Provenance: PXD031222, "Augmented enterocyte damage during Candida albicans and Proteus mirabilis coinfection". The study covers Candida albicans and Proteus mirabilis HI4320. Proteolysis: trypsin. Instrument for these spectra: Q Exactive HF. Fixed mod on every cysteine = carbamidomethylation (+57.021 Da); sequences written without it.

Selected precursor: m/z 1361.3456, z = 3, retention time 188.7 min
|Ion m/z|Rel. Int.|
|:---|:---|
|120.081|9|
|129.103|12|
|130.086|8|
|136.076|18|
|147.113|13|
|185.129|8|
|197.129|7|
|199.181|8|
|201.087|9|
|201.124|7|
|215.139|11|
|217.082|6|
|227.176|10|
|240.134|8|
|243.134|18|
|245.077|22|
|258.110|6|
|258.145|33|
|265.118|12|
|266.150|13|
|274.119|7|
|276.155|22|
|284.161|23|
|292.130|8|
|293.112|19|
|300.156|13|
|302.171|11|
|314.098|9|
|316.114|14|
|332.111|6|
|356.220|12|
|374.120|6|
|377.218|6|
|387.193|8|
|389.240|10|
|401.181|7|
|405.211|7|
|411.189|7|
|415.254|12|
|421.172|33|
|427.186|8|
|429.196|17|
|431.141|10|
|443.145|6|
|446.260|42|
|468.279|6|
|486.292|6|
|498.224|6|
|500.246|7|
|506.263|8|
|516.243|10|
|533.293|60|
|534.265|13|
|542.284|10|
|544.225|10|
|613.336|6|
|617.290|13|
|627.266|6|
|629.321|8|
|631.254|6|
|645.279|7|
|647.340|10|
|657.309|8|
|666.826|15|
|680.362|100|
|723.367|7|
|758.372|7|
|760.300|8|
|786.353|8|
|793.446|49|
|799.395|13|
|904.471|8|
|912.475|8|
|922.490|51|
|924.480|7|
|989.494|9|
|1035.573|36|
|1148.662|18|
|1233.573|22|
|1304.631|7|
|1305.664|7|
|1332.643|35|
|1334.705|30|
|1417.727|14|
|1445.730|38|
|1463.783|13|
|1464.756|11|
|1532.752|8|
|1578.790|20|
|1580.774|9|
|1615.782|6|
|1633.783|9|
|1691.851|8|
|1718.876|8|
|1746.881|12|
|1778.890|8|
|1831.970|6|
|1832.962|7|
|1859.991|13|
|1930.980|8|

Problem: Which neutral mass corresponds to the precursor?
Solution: 4081.015 Da, obtained as 3 × (m/z − 1.00728).

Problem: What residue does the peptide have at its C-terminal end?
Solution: K (lysine).

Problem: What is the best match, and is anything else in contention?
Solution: {"YEQIDAIRDEVISTLLAEDESLDEGEIIEIFSGLEK": "99%"}

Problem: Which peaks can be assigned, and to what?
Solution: 147.113: y1; 276.155: y2; 389.240: y3; 446.260: y4; 533.293: y5; 680.362: y6; 793.446: y7; 922.490: y8; 1035.573: y9; 1148.662: y10; 1334.705: y12; 1463.783: y13; 1578.790: y14; 1691.851: y15; 1778.890: y16; 293.112: b2; 421.172: b3; 989.494: b8; 1233.573: b10; 617.290: b10(2+); 1332.643: b11; 666.826: b11(2+); 1445.730: b12; 723.367: b12(2+); 1532.752: b13; 1746.881: b15; 1859.991: b16; 1580.774: b28(2+); 129.103: y1-H2O; 130.086: y1-NH3; 258.145: y2-H2O; 904.471: y8-H2O; 516.243: b4-H2O; 758.372: b13-NH3(2+); 1615.782: b14-H2O; 265.118: a2; 1417.727: a12; 1831.970: a16; 185.129: internal AI; 197.129: internal TL-H2O; 199.181: internal LL-CO; 201.087: internal AE; 201.124: internal IS; 215.139: internal TL; 217.082: internal ES; 227.176: internal LL; 243.134: internal EI; 245.077: internal DE; 258.110: internal EQ; 274.119: internal FSG-H2O; 284.161: internal IST-H2O; 292.130: internal FSG; 300.156: internal IDA; 302.171: internal IST; 314.098: internal DES-H2O; 316.114: internal AED; 332.111: internal DES; 356.220: internal EII; 374.120: internal EDE; 401.181: internal RDE; 405.211: internal IFSG; 415.254: internal ISTL; 429.196: internal LAED; 431.141: internal DEGE; 500.246: internal RDEV; 120.081: Imm-F; 136.076: Imm-Y; 1832.962: a16 iso1

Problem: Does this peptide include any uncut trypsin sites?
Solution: Total missed: 1 (after R8).

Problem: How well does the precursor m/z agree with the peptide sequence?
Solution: The calculated m/z comes out at 1361.3458, for an error of -0.1 ppm.

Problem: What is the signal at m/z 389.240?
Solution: Ion: y3. m/z: 389.240. Corresponds to the last 3 residues (LEK), charge 1+.